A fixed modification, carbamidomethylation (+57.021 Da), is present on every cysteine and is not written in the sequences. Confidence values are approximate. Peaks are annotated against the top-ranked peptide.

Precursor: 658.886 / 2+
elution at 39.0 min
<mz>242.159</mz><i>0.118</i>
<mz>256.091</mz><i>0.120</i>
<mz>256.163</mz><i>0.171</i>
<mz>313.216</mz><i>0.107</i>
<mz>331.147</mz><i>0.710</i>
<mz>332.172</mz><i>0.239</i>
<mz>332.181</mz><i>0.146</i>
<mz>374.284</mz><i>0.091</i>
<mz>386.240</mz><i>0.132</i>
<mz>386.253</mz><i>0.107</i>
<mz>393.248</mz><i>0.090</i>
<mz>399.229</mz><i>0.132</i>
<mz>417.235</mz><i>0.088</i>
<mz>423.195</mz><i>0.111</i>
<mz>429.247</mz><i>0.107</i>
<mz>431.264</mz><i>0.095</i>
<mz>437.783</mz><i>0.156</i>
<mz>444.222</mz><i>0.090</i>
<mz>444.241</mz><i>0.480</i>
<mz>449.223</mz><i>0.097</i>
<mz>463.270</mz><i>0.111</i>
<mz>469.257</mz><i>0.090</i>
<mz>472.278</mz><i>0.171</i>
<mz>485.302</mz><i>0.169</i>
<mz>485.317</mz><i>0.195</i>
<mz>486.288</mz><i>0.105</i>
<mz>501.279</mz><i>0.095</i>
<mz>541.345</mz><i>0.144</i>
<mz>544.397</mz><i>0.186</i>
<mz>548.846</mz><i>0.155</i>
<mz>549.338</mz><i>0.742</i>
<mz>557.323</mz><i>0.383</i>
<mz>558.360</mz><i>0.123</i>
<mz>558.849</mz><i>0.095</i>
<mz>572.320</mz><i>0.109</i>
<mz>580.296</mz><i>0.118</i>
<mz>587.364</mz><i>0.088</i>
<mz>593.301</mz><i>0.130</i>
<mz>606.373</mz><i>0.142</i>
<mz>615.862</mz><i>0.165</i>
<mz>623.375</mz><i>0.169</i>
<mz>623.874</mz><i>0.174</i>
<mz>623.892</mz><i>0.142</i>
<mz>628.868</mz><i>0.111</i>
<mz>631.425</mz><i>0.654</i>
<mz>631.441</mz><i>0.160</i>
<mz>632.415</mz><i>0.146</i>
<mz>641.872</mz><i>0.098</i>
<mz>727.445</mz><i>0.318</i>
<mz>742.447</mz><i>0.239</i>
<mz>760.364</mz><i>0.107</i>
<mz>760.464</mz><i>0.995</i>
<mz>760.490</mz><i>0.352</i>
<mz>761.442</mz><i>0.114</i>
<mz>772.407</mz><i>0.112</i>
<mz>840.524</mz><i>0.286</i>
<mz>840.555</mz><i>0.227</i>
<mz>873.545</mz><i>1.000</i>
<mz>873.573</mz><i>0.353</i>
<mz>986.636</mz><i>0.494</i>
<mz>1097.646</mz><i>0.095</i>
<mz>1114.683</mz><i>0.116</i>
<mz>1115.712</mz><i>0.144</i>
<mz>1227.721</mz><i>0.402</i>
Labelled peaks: 374.284 is y3 +KVK, 544.397 is y5 +GL, 631.425 is y6 +S, 760.464 is y7 +E, 873.545 is y8 +L, 986.636 is y9 +L, 1114.683 is y10 +Q, 623.375 is y11(2+) +M, 331.147 is b3 +AMQ, 444.222 is b4 +L, 557.323 is b5 +L, 742.447 is y7-H2O, 485.302 is y9-NH3(2+), 1097.646 is y10-NH3, 548.846 is y10-H2O(2+), 549.338 is y10-NH3(2+), 1227.721 is y11-H2O, 623.874 is y11(2+)+i
Rank 1: AMQLLESGLKVK (very strong)
Elemental formula: C58H105N15O17S | Monoisotopic mass: 1315.7534 Da | Share of listed intensity explained: 49% | Bonds covered: 8 of 11 | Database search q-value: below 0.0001 | Neutral mass: 1315.757 Da

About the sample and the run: Species sampled: Arabidopsis thaliana. Recorded for this sample: material: seedlings; time: 10 days; extract: anti-GFP immunoprecipitation. Protease used: trypsin. Mass spectrometer timsTOF Pro, fragmentation CID.